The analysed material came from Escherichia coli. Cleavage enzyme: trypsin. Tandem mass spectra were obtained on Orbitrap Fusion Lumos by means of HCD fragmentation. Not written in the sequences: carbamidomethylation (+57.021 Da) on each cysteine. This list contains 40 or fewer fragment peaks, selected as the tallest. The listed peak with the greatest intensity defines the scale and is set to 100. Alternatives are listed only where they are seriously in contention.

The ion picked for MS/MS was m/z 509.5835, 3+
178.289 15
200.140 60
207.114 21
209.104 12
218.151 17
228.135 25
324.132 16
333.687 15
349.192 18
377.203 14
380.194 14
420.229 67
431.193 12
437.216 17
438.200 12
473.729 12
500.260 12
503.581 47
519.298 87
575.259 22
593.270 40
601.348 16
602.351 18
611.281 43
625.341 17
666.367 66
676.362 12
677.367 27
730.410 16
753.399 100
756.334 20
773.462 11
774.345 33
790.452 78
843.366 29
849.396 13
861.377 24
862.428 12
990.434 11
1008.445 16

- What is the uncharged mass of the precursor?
  It comes to 1525.729 Da, via (m/z − 1.00728) × 3.

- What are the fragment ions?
  218.151 = y2, 349.192 = y3, 420.229 = y4, 519.298 = y5, 666.367 = y6, 333.687 = y6(2+), 753.399 = y7, 377.203 = y7(2+), 209.104 = b2, 324.132 = b3, 437.216 = b4, 611.281 = b6, 774.345 = b7, 861.377 = b8, 431.193 = b8(2+), 1008.445 = b9, 200.140 = y2-18, 593.270 = b6-18, 756.334 = b7-18, 843.366 = b8-18, 990.434 = b9-18, 503.581 = precursor-18(3+)

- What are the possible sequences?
  AHDISSYSFVAMAK (99%)